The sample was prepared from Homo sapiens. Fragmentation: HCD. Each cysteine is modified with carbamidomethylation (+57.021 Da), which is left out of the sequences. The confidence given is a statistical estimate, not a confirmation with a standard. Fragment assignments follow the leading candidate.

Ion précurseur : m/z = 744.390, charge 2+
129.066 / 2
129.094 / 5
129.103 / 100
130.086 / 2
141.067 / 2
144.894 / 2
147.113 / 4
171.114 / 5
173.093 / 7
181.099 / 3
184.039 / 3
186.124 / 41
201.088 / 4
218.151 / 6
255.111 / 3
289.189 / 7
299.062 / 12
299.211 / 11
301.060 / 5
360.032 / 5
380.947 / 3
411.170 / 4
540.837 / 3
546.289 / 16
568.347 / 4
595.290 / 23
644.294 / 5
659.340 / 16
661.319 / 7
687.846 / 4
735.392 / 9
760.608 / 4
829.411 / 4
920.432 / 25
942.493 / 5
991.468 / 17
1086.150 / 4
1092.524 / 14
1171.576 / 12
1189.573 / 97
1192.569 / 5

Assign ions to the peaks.
147.113 = y1 +K, 218.151 = y2 +A, 289.189 = y3 +A, 546.289 = y6 +AGE, 661.319 = y7 +D, 920.432 = y10 +GTT, 991.468 = y11 +A, 1092.524 = y12 +T, 1189.573 = y13 +P, 595.290 = y13²⁺, 659.340 = y14²⁺ +K, 687.846 = y15²⁺ +G, 171.114 = b2 +LG, 299.211 = b3 +K, 568.347 = b6 +PTA, 942.493 = b10, 129.103 = y1-H2O, 130.086 = y1-NH3, 644.294 = y7-NH3, 1171.576 = y13-H2O, 735.392 = precursor-H2O²⁺, 129.066 = int AG, 173.093 = int TA, 186.124 = int GK, 201.088 = int EA

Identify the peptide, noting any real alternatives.
LGKPTAGTTDAGEAAK
Match probability: 0.99
Other candidates: -

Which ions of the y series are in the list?
y1, y2, y3, y6, y7, y10, y11, y12, y13, y14 and y15.